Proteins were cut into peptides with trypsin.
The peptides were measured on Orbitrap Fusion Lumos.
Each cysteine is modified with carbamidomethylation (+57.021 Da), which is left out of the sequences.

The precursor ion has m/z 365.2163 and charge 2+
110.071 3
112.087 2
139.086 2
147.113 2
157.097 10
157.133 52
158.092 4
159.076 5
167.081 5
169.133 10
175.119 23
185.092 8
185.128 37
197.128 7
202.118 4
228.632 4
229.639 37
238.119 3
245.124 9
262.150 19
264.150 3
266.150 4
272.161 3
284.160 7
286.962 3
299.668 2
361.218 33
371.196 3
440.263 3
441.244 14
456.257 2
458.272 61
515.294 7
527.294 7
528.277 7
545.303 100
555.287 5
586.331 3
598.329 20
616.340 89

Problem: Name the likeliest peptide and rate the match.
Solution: IASPVSR, 0.99

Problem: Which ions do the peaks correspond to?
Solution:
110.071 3 ?
112.087 2 immonium R-17
139.086 2 ?
147.113 2 ?
157.097 10 internal-SP-28
157.133 52 a2
158.092 4 y1-17
159.076 5 internal-AS
167.081 5 internal-SP-18
169.133 10 internal-PV-28
175.119 23 y1
185.092 8 internal-SP
185.128 37 b2
197.128 7 internal-PV
202.118 4 ?
228.632 4 ?
229.639 37 y4(2+)
238.119 3 ?
245.124 9 y2-17
262.150 19 y2
264.150 3 y5-18(2+)
266.150 4 internal-SPV-18
272.161 3 b3
284.160 7 internal-SPV
286.962 3 ?
299.668 2 y6-18(2+)
361.218 33 y3
371.196 3 ?
440.263 3 y4-18
441.244 14 y4-17
456.257 2 ?
458.272 61 y4
515.294 7 ?
527.294 7 y5-18
528.277 7 y5-17
545.303 100 y5
555.287 5 ?
586.331 3 ?
598.329 20 y6-18
616.340 89 y6